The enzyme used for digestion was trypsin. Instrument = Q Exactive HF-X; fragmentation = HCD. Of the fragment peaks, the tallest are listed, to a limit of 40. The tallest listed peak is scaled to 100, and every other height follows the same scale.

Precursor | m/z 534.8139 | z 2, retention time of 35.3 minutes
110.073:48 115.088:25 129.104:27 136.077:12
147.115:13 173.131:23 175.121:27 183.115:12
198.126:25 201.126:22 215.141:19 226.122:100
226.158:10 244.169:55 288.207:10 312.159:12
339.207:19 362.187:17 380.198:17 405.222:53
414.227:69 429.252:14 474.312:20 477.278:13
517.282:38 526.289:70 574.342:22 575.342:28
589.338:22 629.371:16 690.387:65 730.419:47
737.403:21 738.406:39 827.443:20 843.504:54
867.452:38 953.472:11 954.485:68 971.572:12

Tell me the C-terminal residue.
Residue: lysine (K).

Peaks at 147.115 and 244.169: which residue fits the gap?
Gap 97.054: proline (P), residue mass 97.053.

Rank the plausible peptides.
PQITSIGQPK
P(correct): 0.99
Lower-ranked matches: none

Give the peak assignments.
y1 147.115, y2 244.169, y4 429.252, y6 629.371, y7 730.419, y8 843.504, y9 971.572, b2 226.122, b3 339.207, y1-H2O 129.104, y2-H2O 226.158, y9-H2O++ 477.278, a2 198.126

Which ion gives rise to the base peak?
At m/z 226.122 the ion is b2, which denotes the first 2 residues (PQ), charge 1+.